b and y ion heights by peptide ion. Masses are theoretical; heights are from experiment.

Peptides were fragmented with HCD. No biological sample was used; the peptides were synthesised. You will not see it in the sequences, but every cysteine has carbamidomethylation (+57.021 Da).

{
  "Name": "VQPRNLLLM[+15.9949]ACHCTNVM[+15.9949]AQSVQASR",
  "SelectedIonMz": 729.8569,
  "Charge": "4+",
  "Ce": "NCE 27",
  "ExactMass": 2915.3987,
  "x": [175.1190, 228.1343, 262.1510, 333.1881, 354.7112, 461.2467, 497.2427, 560.3151, 608.9604, 641.9832, 647.3471, 690.9950, 714.6740, 775.4057, 786.3709, 821.4992, 846.4428, 855.9155, 897.0978, 912.9370, 934.5833, 962.4711, 993.4782, 1035.9889, 1071.5074, 1179.0527],
  "relInt": [4, 17, 6, 15, 5, 42, 10, 27, 24, 32, 77, 14, 6, 40, 11, 7, 52, 14, 16, 87, 5, 100, 13, 43, 25, 5],
  "annotation": ["y(1)", "b(2)", "y(2)", "y(3)", "b(6)^2+", "y(4)", "y(9)^2+", "y(5)", "b(15)^3+", "b(16)^3+", "y(6)", "b(17)^3+", "b(18)^3+", "y(7)", "b(20)^3+", "b(7)", "y(8)", "b(14)^2+", "y(23)^3+", "b(15)^2+", "b(8)", "b(16)^2+", "y(9)", "b(17)^2+", "b(18)^2+", "b(20)^2+"]
}

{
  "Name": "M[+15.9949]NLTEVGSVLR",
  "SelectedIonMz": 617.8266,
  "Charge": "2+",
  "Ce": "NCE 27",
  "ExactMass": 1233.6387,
  "x": [175.1190, 262.0856, 288.2030, 375.1697, 387.2714, 430.7455, 474.3035, 476.2173, 487.2875, 531.3250, 605.2599, 630.3933, 704.3284, 759.4359, 761.3498, 848.3818, 860.4836, 947.4503, 973.5677, 1087.6106],
  "relInt": [5, 58, 5, 56, 3, 1, 6, 11, 1, 50, 6, 37, 4, 41, 1, 1, 100, 1, 28, 6],
  "annotation": ["y(1)", "b(2)", "y(2)", "b(3)", "y(3)", "y(8)^2+", "y(4)", "b(4)", "y(9)^2+", "y(5)", "b(5)", "y(6)", "b(6)", "y(7)", "b(7)", "b(8)", "y(8)", "b(9)", "y(9)", "y(10)"]
}

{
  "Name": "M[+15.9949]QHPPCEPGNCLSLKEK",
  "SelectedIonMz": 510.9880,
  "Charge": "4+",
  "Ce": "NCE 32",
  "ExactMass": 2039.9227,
  "x": [147.1128, 276.1013, 276.1554, 302.6869, 359.2289, 382.5376, 384.1518, 404.2504, 413.1602, 439.2442, 448.6731, 496.2657, 517.3344, 524.7764, 525.7102, 543.5972, 573.3028, 582.7317, 589.2835, 604.3665, 607.2657, 662.7470, 717.4505, 717.8394, 766.3658, 767.2963, 814.8922, 877.4811, 896.3389, 1048.5455],
  "relInt": [39, 4, 15, 5, 4, 22, 6, 12, 18, 6, 10, 8, 8, 10, 8, 10, 100, 5, 4, 59, 4, 5, 13, 4, 3, 6, 6, 7, 14, 5],
  "annotation": ["y(1)", "b(2)", "y(2)", "y(5)^2+", "y(6)^2+", "y(10)^3+", "b(6)^2+", "y(3)", "b(3)", "y(7)^2+", "b(7)^2+", "y(8)^2+", "y(4)", "y(9)^2+", "b(9)^2+", "y(14)^3+", "y(10)^2+", "b(10)^2+", "y(15)^3+", "y(5)", "b(5)", "b(11)^2+", "y(6)", "y(12)^2+", "y(13)^2+", "b(6)", "y(14)^2+", "y(7)", "b(7)", "y(9)"]
}

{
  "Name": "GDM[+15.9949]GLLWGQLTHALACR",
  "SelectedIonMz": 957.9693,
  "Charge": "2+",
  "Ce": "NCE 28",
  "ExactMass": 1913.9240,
  "x": [175.1190, 320.0911, 335.1496, 377.1125, 406.1867, 490.1966, 519.2708, 563.7929, 590.3079, 603.2807, 656.8326, 713.3746, 727.3668, 789.3600, 798.4274, 828.4145, 846.3815, 871.9451, 941.4985, 974.4400, 1069.5571, 1087.5240, 1126.5786, 1312.6580, 1325.6307, 1396.6678, 1425.7419, 1509.7518],
  "relInt": [10, 7, 13, 8, 32, 29, 19, 3, 24, 33, 22, 24, 31, 20, 9, 33, 3, 24, 28, 5, 15, 3, 100, 63, 7, 4, 24, 6],
  "annotation": ["y(1)", "b(3)", "y(2)", "b(4)", "y(3)", "b(5)", "y(4)", "y(10)^2+", "y(5)", "b(6)", "y(11)^2+", "y(12)^2+", "y(6)", "b(7)", "y(14)^2+", "y(7)", "b(8)", "y(15)^2+", "y(8)", "b(9)", "y(9)", "b(10)", "y(10)", "y(11)", "b(12)", "b(13)", "y(12)", "b(14)"]
}

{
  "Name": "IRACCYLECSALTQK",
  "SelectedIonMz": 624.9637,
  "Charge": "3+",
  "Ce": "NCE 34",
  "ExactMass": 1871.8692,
  "x": [147.1128, 270.1924, 275.1714, 331.1491, 341.2296, 376.2191, 404.2051, 412.6807, 489.3031, 501.2602, 560.3402, 647.3723, 661.2908, 807.4029, 824.3542, 936.4455, 937.4382, 1049.5295, 1066.4808, 1384.5807],
  "relInt": [35, 7, 17, 13, 5, 57, 9, 12, 32, 24, 28, 54, 85, 60, 100, 48, 58, 16, 25, 4],
  "annotation": ["y(1)", "b(2)", "y(2)", "b(5)^2+", "b(3)", "y(3)", "y(7)^2+", "b(6)^2+", "y(4)", "b(4)", "y(5)", "y(6)", "b(5)", "y(7)", "b(6)", "y(8)", "b(7)", "y(9)", "b(8)", "b(11)"]
}

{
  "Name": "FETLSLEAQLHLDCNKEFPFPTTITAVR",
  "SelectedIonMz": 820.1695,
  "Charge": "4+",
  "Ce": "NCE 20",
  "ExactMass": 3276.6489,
  "x": [175.1190, 277.1183, 378.1660, 429.7558, 446.2722, 491.2500, 551.8164, 578.2820, 625.3506, 635.3273, 660.4039, 691.3661, 716.0298, 749.3828, 758.3684, 761.4516, 796.4107, 807.3912, 820.4087, 839.7421, 858.5043, 863.1039, 900.7986, 929.8093, 944.8019, 948.4697, 950.4671, 967.5040, 978.4845, 1001.1866, 1044.2008, 1073.5411, 1102.6255, 1210.5833, 1249.6940],
  "relInt": [1, 10, 4, 3, 1, 1, 1, 1, 1, 1, 1, 1, 1, 1, 1, 1, 1, 1, 100, 1, 4, 4, 4, 12, 1, 1, 1, 4, 2, 16, 1, 2, 2, 1, 1],
  "annotation": ["y(1)", "b(2)", "b(3)", "y(8)^2+", "y(4)", "b(4)", "y(10)^2+", "b(5)", "y(11)^2+", "b(11)^2+", "y(6)", "b(6)", "y(18)^3+", "b(13)^2+", "b(19)^3+", "y(7)", "y(20)^3+", "b(20)^3+", "b(7)", "b(21)^3+", "y(8)", "y(22)^3+", "y(23)^3+", "y(24)^3+", "b(24)^3+", "y(16)^2+", "b(16)^2+", "y(25)^3+", "b(25)^3+", "y(26)^3+", "y(27)^3+", "y(18)^2+", "y(10)", "b(20)^2+", "y(11)"]
}

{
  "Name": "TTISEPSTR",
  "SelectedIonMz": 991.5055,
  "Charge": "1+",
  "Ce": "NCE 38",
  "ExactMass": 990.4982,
  "x": [175.1190, 203.1026, 460.2514, 789.4101],
  "relInt": [46, 15, 100, 11],
  "annotation": ["y(1)", "b(2)", "y(4)", "y(7)"]
}

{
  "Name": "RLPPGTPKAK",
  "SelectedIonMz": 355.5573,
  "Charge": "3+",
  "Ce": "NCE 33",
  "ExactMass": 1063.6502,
  "x": [147.1128, 184.1263, 218.1499, 222.1525, 270.1924, 272.6763, 346.2449, 367.2452, 398.2398, 443.2976, 459.7796, 521.3195, 544.3453, 601.3668, 622.3671, 698.4196],
  "relInt": [5, 3, 13, 8, 100, 1, 8, 8, 1, 26, 1, 31, 2, 5, 3, 4],
  "annotation": ["y(1)", "b(3)^2+", "y(2)", "y(4)^2+", "b(2)", "y(5)^2+", "y(3)", "b(3)", "y(8)^2+", "y(4)", "b(9)^2+", "b(5)", "y(5)", "y(6)", "b(6)", "y(7)"]
}

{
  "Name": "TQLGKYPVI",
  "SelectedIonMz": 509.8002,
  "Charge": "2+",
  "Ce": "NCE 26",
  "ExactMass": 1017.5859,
  "x": [132.1019, 230.1135, 231.1703, 328.2231, 343.1976, 394.7187, 444.2529, 459.2764, 491.2864, 676.4028, 691.3774, 789.4869, 887.4985],
  "relInt": [44, 100, 5, 14, 11, 23, 35, 6, 14, 52, 12, 98, 31],
  "annotation": ["y(1)", "b(2)", "y(2)", "y(3)", "b(3)", "b(7)^2+", "b(8)^2+", "y(8)^2+", "y(4)", "y(6)", "b(6)", "y(7)", "b(8)"]
}

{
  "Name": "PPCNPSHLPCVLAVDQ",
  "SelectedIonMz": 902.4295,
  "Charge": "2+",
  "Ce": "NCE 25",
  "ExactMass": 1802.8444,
  "x": [147.0764, 262.1034, 355.1435, 361.1718, 432.2089, 469.1864, 545.2930, 580.7524, 630.2866, 644.3614, 653.2712, 686.8287, 722.3472, 771.8814, 790.3301, 804.3920, 805.3767, 829.3949, 853.9031, 901.4448, 903.4141, 1014.5289, 1151.5878, 1160.4976, 1259.5659, 1335.6726, 1372.6500, 1443.6871, 1542.7556],
  "relInt": [4, 12, 1, 5, 8, 4, 9, 6, 19, 1, 2, 41, 100, 68, 9, 1, 1, 77, 4, 28, 50, 5, 1, 2, 8, 2, 7, 4, 2],
  "annotation": ["y(1)", "y(2)", "b(3)", "y(3)", "y(4)", "b(4)", "y(5)", "b(10)^2+", "b(11)^2+", "y(6)", "b(6)", "b(12)^2+", "b(13)^2+", "b(14)^2+", "b(7)", "y(7)", "y(14)^2+", "b(15)^2+", "y(15)^2+", "y(8)", "b(8)", "y(9)", "y(10)", "b(10)", "b(11)", "y(12)", "b(12)", "b(13)", "b(14)"]
}

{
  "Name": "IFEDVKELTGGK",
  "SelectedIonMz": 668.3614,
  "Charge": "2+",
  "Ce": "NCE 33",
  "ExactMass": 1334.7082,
  "x": [147.1128, 204.1343, 261.1557, 261.1598, 362.2034, 366.7162, 390.2024, 416.2504, 473.7638, 475.2875, 505.2293, 538.2852, 538.2871, 604.3301, 611.8193, 732.4250, 831.4935, 861.4352, 946.5204, 974.5193, 1075.5630, 1075.5670, 1222.6313],
  "relInt": [10, 12, 63, 63, 25, 6, 6, 10, 13, 22, 15, 26, 26, 39, 100, 51, 35, 7, 48, 3, 79, 79, 22],
  "annotation": ["y(1)", "y(2)", "y(3)", "b(2)", "y(4)", "y(7)^2+", "b(3)", "y(8)^2+", "y(9)^2+", "y(5)", "b(4)", "y(10)^2+", "b(9)^2+", "y(6)", "y(11)^2+", "y(7)", "y(8)", "b(7)", "y(9)", "b(8)", "y(10)", "b(9)", "y(11)"]
}